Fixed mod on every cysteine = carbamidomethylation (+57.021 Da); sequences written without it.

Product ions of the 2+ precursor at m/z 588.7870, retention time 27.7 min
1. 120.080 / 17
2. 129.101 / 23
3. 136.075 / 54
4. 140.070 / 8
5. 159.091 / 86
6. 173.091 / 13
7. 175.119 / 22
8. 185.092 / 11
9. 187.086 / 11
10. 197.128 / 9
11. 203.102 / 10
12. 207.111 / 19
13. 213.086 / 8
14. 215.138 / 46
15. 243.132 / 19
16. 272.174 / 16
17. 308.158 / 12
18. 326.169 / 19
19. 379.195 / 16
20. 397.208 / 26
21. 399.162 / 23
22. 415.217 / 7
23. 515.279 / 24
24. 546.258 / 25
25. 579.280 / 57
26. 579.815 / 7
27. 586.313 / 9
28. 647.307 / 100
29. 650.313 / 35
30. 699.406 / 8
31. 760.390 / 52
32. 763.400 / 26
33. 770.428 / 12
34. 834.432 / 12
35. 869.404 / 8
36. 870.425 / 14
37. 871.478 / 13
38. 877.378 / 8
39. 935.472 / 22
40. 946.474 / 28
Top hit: ETWLTENQR (confidence 0.99)
Mods: none
Chemical formula: C50H77N15O18
Precursor mass error: +2.0 ppm
Matched intensity: 38%
Backbone bonds with an ion: 5 of 8
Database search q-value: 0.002
Order not fixed by the main ion series: E1-T2, E6-Q8
Peak assignments:
mz,ion
175.119,y1
546.258,y4
647.307,y5
760.390,y6
946.474,y7
213.086,b2-H2O
399.162,b3-H2O
203.102,a2
159.091,Imm-W

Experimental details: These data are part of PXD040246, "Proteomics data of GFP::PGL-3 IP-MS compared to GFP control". Sample: Caenorhabditis elegans. Conditions of this sample: material: embryos; treatment: heat stress (26 °C); extract: GFP-Trap immunoprecipitation. enzyme=trypsin. Instrument = Orbitrap Exploris 480; fragmentation = HCD.